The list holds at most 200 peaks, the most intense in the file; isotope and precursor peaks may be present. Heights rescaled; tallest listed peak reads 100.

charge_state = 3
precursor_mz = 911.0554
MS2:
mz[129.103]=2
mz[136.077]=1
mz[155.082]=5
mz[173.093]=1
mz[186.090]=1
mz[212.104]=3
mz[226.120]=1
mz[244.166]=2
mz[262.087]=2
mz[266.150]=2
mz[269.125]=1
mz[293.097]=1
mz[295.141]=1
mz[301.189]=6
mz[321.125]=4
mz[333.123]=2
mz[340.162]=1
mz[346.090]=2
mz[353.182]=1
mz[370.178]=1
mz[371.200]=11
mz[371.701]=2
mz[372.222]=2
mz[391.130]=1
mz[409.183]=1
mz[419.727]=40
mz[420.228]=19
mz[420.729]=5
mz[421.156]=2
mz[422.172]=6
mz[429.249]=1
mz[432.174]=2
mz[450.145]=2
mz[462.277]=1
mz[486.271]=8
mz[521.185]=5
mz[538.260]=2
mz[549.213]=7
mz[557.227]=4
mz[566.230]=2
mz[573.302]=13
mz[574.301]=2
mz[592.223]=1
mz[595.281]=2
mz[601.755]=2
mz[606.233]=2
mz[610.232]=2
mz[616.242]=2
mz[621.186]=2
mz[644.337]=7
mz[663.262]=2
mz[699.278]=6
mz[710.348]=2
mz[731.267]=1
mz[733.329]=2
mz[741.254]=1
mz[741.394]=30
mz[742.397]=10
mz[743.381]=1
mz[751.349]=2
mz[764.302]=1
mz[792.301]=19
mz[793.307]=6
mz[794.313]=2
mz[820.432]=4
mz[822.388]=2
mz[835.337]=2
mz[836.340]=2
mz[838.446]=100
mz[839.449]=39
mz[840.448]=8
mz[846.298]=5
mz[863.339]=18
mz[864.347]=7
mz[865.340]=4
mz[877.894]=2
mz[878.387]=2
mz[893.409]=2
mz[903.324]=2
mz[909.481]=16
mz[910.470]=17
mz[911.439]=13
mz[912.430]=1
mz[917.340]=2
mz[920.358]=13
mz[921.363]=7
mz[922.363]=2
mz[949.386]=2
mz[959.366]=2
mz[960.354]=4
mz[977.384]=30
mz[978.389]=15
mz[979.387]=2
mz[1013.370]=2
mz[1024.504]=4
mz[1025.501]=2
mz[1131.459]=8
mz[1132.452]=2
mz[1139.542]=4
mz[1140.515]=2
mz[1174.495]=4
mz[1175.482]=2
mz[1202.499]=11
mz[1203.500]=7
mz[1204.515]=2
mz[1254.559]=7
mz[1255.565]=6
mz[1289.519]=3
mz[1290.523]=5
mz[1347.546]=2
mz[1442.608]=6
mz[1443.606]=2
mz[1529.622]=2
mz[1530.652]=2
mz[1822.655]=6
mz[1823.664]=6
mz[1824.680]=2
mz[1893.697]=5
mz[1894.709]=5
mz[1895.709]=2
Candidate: none found
Measured neutral mass: 2730.144 Da

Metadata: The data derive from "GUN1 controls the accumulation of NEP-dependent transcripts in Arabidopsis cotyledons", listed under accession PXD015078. Sample source (organism): Arabidopsis thaliana. Recorded for this sample: strain: Col-0; genotype: wild type; material: seedlings (cotyledons); treatment: lincomycin; time: 6 days after sowing; extract: soluble protein fraction. Peptides were produced with trypsin as the protease. Mass spectrometer used: Q Exactive.